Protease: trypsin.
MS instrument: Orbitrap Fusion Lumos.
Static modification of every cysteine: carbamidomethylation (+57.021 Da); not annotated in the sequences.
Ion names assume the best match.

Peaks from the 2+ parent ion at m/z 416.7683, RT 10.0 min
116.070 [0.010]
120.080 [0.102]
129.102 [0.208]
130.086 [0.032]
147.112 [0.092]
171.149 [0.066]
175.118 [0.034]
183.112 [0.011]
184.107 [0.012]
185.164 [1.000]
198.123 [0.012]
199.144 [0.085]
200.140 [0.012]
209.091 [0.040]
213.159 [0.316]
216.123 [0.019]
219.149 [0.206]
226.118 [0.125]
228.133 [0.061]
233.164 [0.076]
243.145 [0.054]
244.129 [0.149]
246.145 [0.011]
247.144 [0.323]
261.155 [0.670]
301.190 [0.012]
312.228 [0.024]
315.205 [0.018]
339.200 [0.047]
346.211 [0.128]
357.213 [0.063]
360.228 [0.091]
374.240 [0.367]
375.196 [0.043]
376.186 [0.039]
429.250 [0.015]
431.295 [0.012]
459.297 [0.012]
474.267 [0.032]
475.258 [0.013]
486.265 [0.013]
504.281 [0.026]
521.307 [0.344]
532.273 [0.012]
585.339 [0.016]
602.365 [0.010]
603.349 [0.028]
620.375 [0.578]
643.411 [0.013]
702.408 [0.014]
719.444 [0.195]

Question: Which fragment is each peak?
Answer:
y1	147.112
y2	261.155
y3	374.240
y4	521.307
y5	620.375
b2	213.159
b3	312.228
b4	459.297
y1-H2O	129.102
y1-NH3	130.086
y2-H2O	243.145
y2-NH3	244.129
y3-NH3	357.213
y4-NH3	504.281
y5-NH3	603.349
a2	185.164
internal-LN-CO	200.140
internal-VF-CO	219.149
internal-LN	228.133
internal-VF	247.144
internal-IVF	360.228
internal-VFLN	474.267
Imm-F	120.080

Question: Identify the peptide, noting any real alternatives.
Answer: VIVFLNK (probable); else IVVFLNK (outside chance)
These differ by one swap of neighbours.

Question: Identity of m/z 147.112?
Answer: m/z 147.112 is labelled y1, which refers to the last residue (K), charge 1+.

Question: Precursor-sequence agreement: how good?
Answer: The calculated m/z equals 416.7682; accordingly, the error equals +0.3 ppm.

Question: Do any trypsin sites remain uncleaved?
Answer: Zero missed sites.

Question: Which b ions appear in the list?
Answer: b2, b3 and b4.